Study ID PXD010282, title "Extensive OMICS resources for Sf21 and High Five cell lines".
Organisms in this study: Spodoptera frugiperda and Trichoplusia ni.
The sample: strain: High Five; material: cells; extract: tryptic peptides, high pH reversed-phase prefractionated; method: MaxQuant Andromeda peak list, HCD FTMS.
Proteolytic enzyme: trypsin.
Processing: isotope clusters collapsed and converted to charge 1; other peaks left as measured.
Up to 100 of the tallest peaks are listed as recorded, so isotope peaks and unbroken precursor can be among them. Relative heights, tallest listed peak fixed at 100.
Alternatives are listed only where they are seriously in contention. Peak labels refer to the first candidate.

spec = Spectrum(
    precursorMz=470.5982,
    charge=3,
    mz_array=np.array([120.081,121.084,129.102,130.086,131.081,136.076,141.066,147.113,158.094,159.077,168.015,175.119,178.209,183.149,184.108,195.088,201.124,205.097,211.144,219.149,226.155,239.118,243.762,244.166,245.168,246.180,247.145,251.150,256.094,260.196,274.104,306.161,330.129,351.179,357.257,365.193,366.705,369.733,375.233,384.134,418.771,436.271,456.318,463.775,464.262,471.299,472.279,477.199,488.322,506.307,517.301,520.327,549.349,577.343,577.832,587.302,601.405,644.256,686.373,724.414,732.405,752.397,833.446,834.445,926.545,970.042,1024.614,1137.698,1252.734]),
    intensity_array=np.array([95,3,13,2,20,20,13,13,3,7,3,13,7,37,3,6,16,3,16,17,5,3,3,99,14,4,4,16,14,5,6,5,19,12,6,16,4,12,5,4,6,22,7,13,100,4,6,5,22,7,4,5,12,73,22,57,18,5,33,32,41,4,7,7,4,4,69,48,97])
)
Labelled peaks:
147.11: y1
244.17: y2
472.28: y4
587.30: y5
686.37: y6
833.45: y7
251.15: b2
365.19: b4
464.26: b5
577.34: b6
724.41: b7
129.10: y1-H2O
130.09: y1-NH3
226.16: y2-H2O
549.35: a6
183.15: int. IP-CO
195.09: int. HG
211.14: int. IP
219.15: int. FV-CO
247.15: int. FV
330.13: int. VDD
351.18: int. HGGV
477.20: int. FVDD
120.08: imm(F)
121.08: imm(F) 13C
245.17: y2 13C
834.45: y7 13C
Rank 1: LHGGVIFVDDIPK
How sure: secure, 99%
PTMs: none
Molecular formula: C66H104N16O18
Calculated mass: 1408.7715 Da
Precursor mass error: +0.9 ppm
Intensity explained: 55%
Bonds covered: 9 of 12
Source protein: 4-coumarate--CoA ligase 1-like (LOC113504705, A0A7E5WQ82)
Taxon: Trichoplusia ni
Order taken from the database: L1-H2, D10-I11